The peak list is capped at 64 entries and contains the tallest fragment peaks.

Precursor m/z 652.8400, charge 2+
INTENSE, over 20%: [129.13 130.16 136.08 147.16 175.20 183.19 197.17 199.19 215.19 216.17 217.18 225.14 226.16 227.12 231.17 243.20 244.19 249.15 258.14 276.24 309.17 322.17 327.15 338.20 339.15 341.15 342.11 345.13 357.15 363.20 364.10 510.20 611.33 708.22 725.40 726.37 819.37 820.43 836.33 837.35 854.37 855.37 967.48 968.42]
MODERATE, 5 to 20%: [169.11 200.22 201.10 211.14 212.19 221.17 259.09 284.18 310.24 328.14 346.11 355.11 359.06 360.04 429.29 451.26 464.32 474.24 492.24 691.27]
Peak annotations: 129.13 = y1-H2O | 147.16 = y1 | 197.17 = a2 | 225.14 = b2 | 276.24 = y2 | 338.20 = b3 | 363.20 = y3 | 364.10 = y3 M+1 | 451.26 = b4 | 492.24 = y4-H2O | 510.20 = y4 | 611.33 = y5 | 725.40 = y6 | 726.37 = y6 M+1 | 854.37 = y7 | 855.37 = y7 M+1 | 967.48 = y8 | 968.42 = y8 M+1
Peptide: [Gln->pyro-Glu]-QILLENTFSEK
Certainty: 0.99
Modifications: cyclisation to pyroglutamate on the N-terminus
Error: -0.4 ppm
Share of listed intensity explained: 40%
Protein match: Sacsin (Sacs, Q9JLC8)
Residues: 2046-2056
Species: Mus musculus
Order taken from the database: Q1-I2

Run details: The sample was obtained from Mus musculus. Sample details: material: spinal cord lysate; extract: SDS-PAGE gel slice, in-gel trypsin digest. Measurements were performed with Orbitrap Fusion Lumos as the instrument. Fragment tolerance: 0.5 m/z.